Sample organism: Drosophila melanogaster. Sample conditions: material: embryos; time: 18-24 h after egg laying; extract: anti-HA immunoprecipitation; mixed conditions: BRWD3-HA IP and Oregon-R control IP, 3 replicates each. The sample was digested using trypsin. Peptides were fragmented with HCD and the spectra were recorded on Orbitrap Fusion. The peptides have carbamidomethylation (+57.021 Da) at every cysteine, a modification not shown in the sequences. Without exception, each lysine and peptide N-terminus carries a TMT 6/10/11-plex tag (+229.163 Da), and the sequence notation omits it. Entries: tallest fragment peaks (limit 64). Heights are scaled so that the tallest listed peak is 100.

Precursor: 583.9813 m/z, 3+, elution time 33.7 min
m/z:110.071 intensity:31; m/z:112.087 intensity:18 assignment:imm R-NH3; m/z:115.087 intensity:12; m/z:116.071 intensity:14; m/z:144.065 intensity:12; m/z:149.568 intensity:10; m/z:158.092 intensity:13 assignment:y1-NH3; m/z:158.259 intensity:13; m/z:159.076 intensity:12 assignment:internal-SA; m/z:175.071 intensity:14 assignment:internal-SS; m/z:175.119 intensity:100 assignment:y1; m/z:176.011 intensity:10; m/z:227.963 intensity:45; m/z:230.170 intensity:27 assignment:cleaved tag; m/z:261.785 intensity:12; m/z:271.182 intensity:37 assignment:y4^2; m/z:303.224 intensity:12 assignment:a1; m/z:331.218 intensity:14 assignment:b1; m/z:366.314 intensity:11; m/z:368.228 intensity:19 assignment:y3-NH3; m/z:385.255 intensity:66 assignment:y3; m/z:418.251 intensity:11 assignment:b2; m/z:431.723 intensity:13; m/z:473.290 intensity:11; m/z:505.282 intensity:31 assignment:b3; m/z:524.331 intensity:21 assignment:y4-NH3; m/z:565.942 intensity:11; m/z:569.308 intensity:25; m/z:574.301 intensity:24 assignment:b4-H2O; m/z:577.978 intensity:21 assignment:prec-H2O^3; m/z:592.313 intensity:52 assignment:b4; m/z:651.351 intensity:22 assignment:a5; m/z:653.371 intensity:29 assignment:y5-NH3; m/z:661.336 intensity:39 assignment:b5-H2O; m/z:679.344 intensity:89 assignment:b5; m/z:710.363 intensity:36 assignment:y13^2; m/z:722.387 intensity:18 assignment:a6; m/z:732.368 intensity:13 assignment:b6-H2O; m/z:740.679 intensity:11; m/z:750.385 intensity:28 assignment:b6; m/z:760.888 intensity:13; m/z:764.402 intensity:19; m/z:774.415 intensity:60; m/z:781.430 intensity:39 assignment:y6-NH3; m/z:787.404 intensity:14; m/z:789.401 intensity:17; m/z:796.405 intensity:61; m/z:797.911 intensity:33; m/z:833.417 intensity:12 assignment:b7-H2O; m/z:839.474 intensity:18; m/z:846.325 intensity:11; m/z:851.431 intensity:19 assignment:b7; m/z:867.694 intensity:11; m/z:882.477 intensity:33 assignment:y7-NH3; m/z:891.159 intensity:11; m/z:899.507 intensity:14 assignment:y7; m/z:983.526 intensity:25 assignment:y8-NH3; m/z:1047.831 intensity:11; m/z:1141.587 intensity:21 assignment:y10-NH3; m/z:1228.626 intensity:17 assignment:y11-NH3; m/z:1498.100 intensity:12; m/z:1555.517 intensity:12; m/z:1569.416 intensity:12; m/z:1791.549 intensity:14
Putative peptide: TSSSSATTQERPLR
Estimated probability: 0.99
Close rivals: -
Elemental formula: C68[13C]4H125N22[15N]O27; Theoretical neutral mass: 1748.9220 Da; Precursor error: +0.1 ppm; Matched intensity: 62%; Protein: BRWD3 (BRWD3, Q9VC96); Position in protein: 2095-2108; Measured neutral mass: 1748.922 Da